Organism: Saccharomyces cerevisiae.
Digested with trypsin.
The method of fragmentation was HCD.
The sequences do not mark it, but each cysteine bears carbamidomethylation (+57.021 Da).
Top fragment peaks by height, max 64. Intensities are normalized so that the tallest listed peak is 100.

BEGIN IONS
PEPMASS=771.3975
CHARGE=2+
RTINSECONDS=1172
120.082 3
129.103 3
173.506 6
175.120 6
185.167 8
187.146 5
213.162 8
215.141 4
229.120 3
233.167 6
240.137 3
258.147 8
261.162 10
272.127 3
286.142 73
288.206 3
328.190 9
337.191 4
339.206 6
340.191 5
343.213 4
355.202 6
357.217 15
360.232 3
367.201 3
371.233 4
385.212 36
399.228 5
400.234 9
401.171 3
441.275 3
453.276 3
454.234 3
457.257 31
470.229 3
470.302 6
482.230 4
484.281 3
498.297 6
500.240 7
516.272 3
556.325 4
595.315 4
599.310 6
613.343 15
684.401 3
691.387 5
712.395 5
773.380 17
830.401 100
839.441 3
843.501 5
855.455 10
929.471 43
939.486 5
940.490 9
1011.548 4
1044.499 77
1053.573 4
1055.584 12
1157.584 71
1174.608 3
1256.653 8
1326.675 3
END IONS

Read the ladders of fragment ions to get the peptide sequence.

The 2+ precursor at m/z 771.3975 corresponds to a neutral mass of 1540.780 Da.

y-ion series, C-terminus onward, starting at 19.018 (water plus a proton):
y1 175.120: +156.102 = R
y3 343.213: +168.093 = possibly A + P (order not shown)
y4 400.234: +57.021 = G
y5 457.257: +57.023 = G
y6 556.325: +99.068 = V
y7 613.343: +57.018 = G
y8 773.380: +160.037 = C(+57.02)
y9 830.401: +57.021 = G
y10 929.471: +99.070 = V
y11 1044.499: +115.028 = D
y12 1157.584: +113.085 = L/I
y13 1256.653: +99.069 = V
How far from the last y ion to MH+? 285.13 = possibly E + R, or V + W (order not shown)

b-ion ladder, read starting at the N-terminus, from a single proton (1.007):
b ion 286.142: +285.135 = possibly E + R, or V + W (order not shown)
b ion 385.212: +99.070 = V
b ion 498.297: +113.085 = L/I
b ion 712.395: +214.098 = possibly D + V (order not shown)

These steps get as far as [285.135]VLDVGCGVGG[168.093]R, leaving the gaps open. L is written for L/I.

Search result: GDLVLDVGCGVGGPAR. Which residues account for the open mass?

285.135 Da is GDL, whose residues add up to 285.132.
168.093 Da is PA, whose residues add up to 168.090.
Whole peptide: calculated 1540.767 Da, measured 1540.780.

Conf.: very strong
Matched peaks:
ion	m/z
y1	175.120
y3	343.213
y4	400.234
y5	457.257
y6	556.325
y7	613.343
y8	773.380
y9	830.401
y10	929.471
y11	1044.499
y12	1157.584
y13	1256.653
b3	286.142
b4	385.212
b5	498.297
b7	712.395
b4-18	367.201
b6-18	595.315
a3	258.147
a4	357.217
a5	470.302
a7	684.401
internal LV-28	185.167
internal LV	213.162
internal DL	229.120
internal DVG	272.127
internal DLV	328.190
internal DLVL	441.275